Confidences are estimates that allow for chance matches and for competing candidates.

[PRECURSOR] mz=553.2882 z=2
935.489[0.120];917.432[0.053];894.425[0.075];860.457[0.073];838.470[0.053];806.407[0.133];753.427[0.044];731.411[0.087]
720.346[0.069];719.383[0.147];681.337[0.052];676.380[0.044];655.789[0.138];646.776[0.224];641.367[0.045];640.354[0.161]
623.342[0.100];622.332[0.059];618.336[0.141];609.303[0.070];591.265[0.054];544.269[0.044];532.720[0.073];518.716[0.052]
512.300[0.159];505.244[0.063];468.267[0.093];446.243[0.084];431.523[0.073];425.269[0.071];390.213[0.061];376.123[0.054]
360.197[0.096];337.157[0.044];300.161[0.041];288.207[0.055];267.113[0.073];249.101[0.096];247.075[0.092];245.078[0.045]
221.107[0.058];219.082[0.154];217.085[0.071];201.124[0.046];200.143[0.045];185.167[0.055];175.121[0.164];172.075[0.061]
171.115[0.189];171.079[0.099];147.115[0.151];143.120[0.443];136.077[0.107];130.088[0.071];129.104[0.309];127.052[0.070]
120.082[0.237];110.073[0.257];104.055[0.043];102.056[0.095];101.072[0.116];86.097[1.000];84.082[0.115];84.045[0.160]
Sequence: GIESPFEQAK [99%]
Modified residues: none | Formula: C49H76N12O17 | Theoretical neutral mass: 1104.5451 Da | Neutral mass: 1104.562 Da | Specificity: one end was not made by the enzyme
Fragment matches:
935.489[0.120] none;917.432[0.053] y(8)-H2O;894.425[0.075] none;860.457[0.073] none;838.470[0.053] none;806.407[0.133] y(7);753.427[0.044] none;731.411[0.087] none
720.346[0.069] none;719.383[0.147] y(6);681.337[0.052] none;676.380[0.044] none;655.789[0.138] none;646.776[0.224] none;641.367[0.045] none;640.354[0.161] none
623.342[0.100] none;622.332[0.059] y(5);618.336[0.141] none;609.303[0.070] none;591.265[0.054] none;544.269[0.044] precursor-H2O++;532.720[0.073] none;518.716[0.052] none
512.300[0.159] none;505.244[0.063] none;468.267[0.093] none;446.243[0.084] none;431.523[0.073] none;425.269[0.071] none;390.213[0.061] none;376.123[0.054] none
360.197[0.096] y(6)++;337.157[0.044] none;300.161[0.041] b(3);288.207[0.055] none;267.113[0.073] none;249.101[0.096] none;247.075[0.092] none;245.078[0.045] none
221.107[0.058] none;219.082[0.154] none;217.085[0.071] none;201.124[0.046] y(2)-NH3;200.143[0.045] y(2)-H2O;185.167[0.055] none;175.121[0.164] none;172.075[0.061] none
171.115[0.189] b(2);171.079[0.099] none;147.115[0.151] y(1);143.120[0.443] a(2);136.077[0.107] none;130.088[0.071] y(1)-NH3;129.104[0.309] y(1)-H2O;127.052[0.070] none
120.082[0.237] imm(F);110.073[0.257] none;104.055[0.043] none;102.056[0.095] imm(E);101.072[0.116] imm(Q);86.097[1.000] imm(L/I);84.082[0.115] imm(K-NH3);84.045[0.160] imm(E-H2O)

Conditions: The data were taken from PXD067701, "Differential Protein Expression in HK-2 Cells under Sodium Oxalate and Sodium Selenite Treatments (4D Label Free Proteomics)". The sample was prepared from Homo sapiens. The sample: strain: HK-2; material: cells. The sample was digested using trypsin. The mass spectrometer used was Q Exactive, with HCD as the fragmentation method.